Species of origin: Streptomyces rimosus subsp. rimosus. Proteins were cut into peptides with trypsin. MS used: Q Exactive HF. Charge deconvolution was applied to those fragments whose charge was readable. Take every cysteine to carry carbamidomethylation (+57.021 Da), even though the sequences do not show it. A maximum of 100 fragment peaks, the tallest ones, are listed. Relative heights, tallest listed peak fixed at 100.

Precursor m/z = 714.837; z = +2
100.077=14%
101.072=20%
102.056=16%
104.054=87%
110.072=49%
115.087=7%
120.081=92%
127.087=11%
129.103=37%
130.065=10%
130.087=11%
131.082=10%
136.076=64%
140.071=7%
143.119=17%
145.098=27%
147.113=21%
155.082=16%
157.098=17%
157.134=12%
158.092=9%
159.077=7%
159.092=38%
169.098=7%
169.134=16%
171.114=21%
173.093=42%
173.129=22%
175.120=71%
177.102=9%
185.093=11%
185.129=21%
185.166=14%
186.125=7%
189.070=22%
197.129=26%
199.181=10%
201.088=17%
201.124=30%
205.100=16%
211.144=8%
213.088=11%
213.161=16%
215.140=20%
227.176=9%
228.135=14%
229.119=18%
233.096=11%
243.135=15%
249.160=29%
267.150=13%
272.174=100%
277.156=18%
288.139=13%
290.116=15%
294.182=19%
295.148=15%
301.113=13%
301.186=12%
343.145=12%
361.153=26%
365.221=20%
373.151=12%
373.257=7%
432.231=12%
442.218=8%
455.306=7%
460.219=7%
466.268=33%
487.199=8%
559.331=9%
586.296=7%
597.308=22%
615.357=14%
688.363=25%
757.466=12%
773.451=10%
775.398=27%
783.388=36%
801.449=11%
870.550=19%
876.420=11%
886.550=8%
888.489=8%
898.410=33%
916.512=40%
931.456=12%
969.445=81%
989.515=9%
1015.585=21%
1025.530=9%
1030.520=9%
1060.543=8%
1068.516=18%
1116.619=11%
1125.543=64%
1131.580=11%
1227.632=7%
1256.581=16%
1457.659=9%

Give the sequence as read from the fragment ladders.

Charge 2+ and m/z 714.837 put the neutral mass of the precursor at 1427.659 Da.

Start at 19.018 (water plus a proton) and follow the y series from the C-terminus:
y1 147.113: +128.095 = K
y2 294.182: +147.069 = F
y3 365.221: +71.039 = A
y4 466.268: +101.047 = T
y5 597.308: +131.040 = M
y6 783.388: +186.080 = W
y7 898.410: +115.022 = D
y8 969.445: +71.035 = A
y9 1068.516: +99.071 = V
y10 1125.543: +57.027 = G
y11 1256.581: +131.038 = M
Intact peptide (MH+) less the final y ion: 172.09 = a gap that could be A + T

The b-ion series, read from the N-terminus, with a start of 1.007 (one proton):
b2 173.093: +172.086 = a gap that could be A + T
b4 361.153: +188.060 = a gap that could be G + M, or S + T
b5 460.219: +99.066 = V

The steps fix [gap 172.086]MGVADWMTAFK, where a mass stands for residues that they leave open.

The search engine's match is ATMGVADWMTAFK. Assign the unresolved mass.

AT weighs 172.085, for the gap of 172.086.
Peptide mass: 1427.658 Da (calculated).

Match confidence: confident, 99%
Fragment assignments:
120.081 Imm-F
104.054 Imm-M
969.445 y8
1125.543 y10
173.093 b2
159.092 Imm-W
129.103 y1-H2O
783.388 y6
898.410 y7
466.268 y4
145.098 a2
361.153 b4
597.308 y5
147.113 y1
365.221 y3
294.182 y2
277.156 y2-NH3
1068.516 y9
155.082 b2-H2O
1256.581 y11
290.116 int. TMG
228.135 int. GVA
288.139 int. MGV
373.151 int. ADW
343.145 b4-H2O
432.231 a5
130.087 y1-NH3
442.218 b5-H2O
460.219 b5